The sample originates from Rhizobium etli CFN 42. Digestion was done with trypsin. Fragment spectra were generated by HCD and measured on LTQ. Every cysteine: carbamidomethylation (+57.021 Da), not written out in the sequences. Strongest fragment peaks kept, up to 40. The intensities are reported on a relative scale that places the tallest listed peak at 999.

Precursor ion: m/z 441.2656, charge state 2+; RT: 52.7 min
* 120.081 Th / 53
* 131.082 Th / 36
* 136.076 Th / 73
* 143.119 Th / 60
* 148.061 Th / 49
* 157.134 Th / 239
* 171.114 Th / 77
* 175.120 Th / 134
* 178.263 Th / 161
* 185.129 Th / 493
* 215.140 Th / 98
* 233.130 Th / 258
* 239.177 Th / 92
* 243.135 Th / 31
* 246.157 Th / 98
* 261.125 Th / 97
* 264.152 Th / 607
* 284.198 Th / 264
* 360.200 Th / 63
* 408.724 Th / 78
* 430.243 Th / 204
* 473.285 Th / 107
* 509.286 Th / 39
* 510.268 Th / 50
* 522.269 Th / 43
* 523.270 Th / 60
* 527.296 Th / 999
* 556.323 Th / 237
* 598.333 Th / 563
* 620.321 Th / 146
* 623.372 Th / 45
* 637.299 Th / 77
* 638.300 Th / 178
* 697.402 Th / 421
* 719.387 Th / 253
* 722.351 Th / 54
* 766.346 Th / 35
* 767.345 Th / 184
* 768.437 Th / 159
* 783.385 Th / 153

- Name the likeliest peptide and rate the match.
  LAVAPPASR
Conf.: 99%

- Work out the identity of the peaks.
  143.119 -> int(AV-CO), 157.134 -> a2, 171.114 -> int(AV), 175.120 -> y1, 185.129 -> b2, 264.152 -> y5++, 284.198 -> b3, 430.243 -> y4, 509.286 -> y5-H2O, 510.268 -> y5-NH3, 527.296 -> y5, 598.333 -> y6, 697.402 -> y7, 768.437 -> y8

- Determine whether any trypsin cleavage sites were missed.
  Missed sites: 0.

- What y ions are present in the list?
  y1, y4, y5, y6, y7 and y8.

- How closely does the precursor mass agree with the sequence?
  m/z calculated: 441.2638. Resulting error: +4.1 ppm.